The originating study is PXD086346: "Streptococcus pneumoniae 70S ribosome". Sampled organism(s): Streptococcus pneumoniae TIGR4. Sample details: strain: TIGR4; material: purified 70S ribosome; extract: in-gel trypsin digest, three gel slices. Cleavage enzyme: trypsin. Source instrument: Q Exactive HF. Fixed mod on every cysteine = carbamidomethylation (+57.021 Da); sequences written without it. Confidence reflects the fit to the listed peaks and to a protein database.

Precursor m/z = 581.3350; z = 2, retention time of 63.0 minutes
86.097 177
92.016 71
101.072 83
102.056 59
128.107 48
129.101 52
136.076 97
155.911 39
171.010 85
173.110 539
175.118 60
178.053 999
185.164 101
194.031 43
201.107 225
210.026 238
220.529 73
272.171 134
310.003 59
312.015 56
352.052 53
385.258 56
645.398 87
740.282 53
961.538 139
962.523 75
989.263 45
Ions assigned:
175.118 y1 +R
272.171 y2 +P
385.258 y3 +I
645.398 y5 +FL
961.538 y8 +TSQ
86.097 Imm-L/I
101.072 Imm-Q
Interpretation: TVTSQFLIPR (prob. 0.99)
Chemical formula: C53H88N14O15 | Precursor error: +0.1 ppm | Matched intensity: 20% | Cleavages seen: 5 of 9 | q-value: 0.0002 | From protein: Heat-inducible transcription repressor HrcA (hrcA, Q9X4R2) | Protein's organism: Streptococcus pneumoniae | Precursor neutral mass: 1160.655 Da